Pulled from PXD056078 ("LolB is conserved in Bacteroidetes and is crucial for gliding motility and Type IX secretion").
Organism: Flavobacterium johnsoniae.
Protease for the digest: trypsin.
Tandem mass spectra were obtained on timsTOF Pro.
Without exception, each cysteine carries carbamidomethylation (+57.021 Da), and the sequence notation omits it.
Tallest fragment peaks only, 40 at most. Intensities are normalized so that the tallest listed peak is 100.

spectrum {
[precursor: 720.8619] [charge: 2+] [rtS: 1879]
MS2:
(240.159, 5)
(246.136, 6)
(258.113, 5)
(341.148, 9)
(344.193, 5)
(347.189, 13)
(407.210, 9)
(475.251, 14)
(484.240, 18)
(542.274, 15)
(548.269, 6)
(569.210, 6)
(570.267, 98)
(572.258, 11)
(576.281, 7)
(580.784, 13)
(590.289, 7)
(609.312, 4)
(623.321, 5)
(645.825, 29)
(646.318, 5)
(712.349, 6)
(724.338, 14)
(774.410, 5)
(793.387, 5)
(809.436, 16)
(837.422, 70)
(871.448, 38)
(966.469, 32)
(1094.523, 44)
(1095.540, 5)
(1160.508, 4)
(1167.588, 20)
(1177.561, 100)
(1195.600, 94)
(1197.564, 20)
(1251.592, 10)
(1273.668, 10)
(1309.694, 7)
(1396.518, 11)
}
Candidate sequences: {"RYSYPGIEQTLN": "very strong, 99%"}
Calculated monoisotopic mass: 1439.7045 Da
Explained intensity: 61%
Backbone bonds with an ion: 7 of 11
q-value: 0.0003
From protein: Starch-binding associating with outer membrane (SAMN05444388_103394, A0A1M5LA70)
Location: 452-463
Organism: Flavobacterium johnsoniae
Order not shown by the fragments: R1-S3, T10-N12
Peak assignments:
y3 347.189
y4 475.251
y7 774.410
y8 871.448
b3 407.210
b4 570.267
b6 724.338
b7 837.422
b8 966.469
b9 1094.523
b10-18 1177.561
b11-18^2 645.825
b11-17^2 646.318
a4 542.274
prec-17^2 712.349